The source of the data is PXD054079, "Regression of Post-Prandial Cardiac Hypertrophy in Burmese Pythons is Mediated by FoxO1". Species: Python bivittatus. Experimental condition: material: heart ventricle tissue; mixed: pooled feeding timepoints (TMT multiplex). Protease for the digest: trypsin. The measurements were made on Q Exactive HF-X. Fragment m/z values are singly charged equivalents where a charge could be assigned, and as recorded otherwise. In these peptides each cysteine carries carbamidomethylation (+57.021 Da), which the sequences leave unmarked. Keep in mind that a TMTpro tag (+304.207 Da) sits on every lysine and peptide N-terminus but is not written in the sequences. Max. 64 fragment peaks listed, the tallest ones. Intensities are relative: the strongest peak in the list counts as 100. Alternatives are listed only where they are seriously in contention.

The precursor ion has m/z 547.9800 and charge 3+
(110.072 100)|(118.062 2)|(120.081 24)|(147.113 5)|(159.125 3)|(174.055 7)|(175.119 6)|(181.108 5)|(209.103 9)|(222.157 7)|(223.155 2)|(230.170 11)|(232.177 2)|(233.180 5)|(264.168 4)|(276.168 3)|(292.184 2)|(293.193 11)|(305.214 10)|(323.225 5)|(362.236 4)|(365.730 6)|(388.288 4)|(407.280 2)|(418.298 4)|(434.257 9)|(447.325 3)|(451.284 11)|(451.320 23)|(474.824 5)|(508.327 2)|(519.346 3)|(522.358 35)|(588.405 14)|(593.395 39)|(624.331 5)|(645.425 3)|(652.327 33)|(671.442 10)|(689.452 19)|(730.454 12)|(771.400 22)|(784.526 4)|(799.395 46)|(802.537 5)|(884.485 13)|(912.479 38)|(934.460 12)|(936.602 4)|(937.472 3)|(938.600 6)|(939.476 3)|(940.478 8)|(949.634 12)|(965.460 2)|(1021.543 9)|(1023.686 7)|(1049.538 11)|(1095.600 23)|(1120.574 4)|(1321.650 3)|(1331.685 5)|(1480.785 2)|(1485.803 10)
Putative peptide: EW(diox)FLHAAK (90%)
Modifications: dioxidation on W2
Chemical formula: C65[13C]14H118N14[15N]4O19
Calculated monoisotopic mass: 1640.9172 Da
Precursor error: +0.6 ppm
Intensity explained: 63%
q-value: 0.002
From protein: Glucose-6-phosphate isomerase (GPI, A0A9F2WK37)
Organism: Python bivittatus
Neutral mass: 1640.918 Da
What each peak is:
(110.072 100) (imm H)|(118.062 2) (?)|(120.081 24) (imm F)|(147.113 5) (?)|(159.125 3) (?)|(174.055 7) (?)|(175.119 6) (?)|(181.108 5) (internal HA-CO)|(209.103 9) (internal HA)|(222.157 7) (?)|(223.155 2) (?)|(230.170 11) (?)|(232.177 2) (?)|(233.180 5) (?)|(264.168 4) (?)|(276.168 3) (?)|(292.184 2) (?)|(293.193 11) (?)|(305.214 10) (whole tag)|(323.225 5) (?)|(362.236 4) (?)|(365.730 6) (y4++)|(388.288 4) (?)|(407.280 2) (?)|(418.298 4) (?)|(434.257 9) (b1)|(447.325 3) (?)|(451.284 11) (?)|(451.320 23) (y1)|(474.824 5) (?)|(508.327 2) (?)|(519.346 3) (?)|(522.358 35) (y2)|(588.405 14) (?)|(593.395 39) (y3)|(624.331 5) (a2)|(645.425 3) (?)|(652.327 33) (b2)|(671.442 10) (?)|(689.452 19) (?)|(730.454 12) (y4)|(771.400 22) (a3)|(784.526 4) (?)|(799.395 46) (b3)|(802.537 5) (?)|(884.485 13) (a4)|(912.479 38) (b4)|(934.460 12) (?)|(936.602 4) (?)|(937.472 3) (?)|(938.600 6) (?)|(939.476 3) (?)|(940.478 8) (?)|(949.634 12) (?)|(965.460 2) (?)|(1021.543 9) (a5)|(1023.686 7) (?)|(1049.538 11) (b5)|(1095.600 23) (?)|(1120.574 4) (b6)|(1321.650 3) (?)|(1331.685 5) (?)|(1480.785 2) (?)|(1485.803 10) (?)